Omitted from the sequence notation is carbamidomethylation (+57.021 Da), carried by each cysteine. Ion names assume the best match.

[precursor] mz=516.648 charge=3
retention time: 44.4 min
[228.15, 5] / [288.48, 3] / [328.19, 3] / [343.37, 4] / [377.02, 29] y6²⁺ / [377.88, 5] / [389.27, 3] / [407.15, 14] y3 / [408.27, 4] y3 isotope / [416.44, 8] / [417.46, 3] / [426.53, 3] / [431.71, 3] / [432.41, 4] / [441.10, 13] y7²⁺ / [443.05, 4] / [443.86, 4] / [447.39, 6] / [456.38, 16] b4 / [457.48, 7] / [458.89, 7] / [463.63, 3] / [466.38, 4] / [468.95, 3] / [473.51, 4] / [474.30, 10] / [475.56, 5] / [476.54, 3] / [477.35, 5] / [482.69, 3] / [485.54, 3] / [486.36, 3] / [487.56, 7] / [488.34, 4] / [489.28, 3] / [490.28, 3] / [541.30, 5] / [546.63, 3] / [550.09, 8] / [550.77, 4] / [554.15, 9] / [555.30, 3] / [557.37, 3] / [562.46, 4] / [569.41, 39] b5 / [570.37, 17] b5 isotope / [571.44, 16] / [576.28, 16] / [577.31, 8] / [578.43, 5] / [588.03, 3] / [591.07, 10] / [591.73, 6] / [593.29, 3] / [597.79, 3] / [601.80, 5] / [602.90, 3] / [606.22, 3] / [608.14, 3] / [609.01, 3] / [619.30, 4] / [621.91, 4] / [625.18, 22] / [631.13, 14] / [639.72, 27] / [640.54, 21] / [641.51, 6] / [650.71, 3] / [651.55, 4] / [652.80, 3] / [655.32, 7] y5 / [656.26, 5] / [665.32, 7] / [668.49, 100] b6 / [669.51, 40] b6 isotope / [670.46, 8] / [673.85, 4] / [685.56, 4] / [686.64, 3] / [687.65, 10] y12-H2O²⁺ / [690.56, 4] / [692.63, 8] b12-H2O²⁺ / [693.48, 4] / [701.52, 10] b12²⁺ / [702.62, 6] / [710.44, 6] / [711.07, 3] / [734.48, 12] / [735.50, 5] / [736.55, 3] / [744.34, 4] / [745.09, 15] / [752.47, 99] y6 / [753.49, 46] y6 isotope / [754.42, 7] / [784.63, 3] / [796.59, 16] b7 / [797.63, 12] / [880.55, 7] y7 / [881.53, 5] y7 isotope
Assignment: RSVLLVKPTFPYK - confident, 99%
Mods: none | Formula: C75H122N18O17 | Monoisotopic mass: 1546.9235 Da | Bond coverage: 7 of 12 | Protein: Golgi associated RAB2 interactor family member 5B (A0A4X1UEF3) | Location: 195-207

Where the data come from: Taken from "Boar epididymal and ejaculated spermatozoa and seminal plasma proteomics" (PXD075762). The sample analysed here came from Sus scrofa domesticus. Sample conditions: strain: Pietrain; material: ejaculated spermatozoa; health: mature fertile; fraction: gel band 3; extract: SDS extraction, SDS-PAGE in-gel tryptic digest. The sample was digested using trypsin. Tandem mass spectra were obtained on LTQ Orbitrap Velos by means of CID fragmentation. Low-resolution MS/MS; allow 0.5 m/z on fragment masses.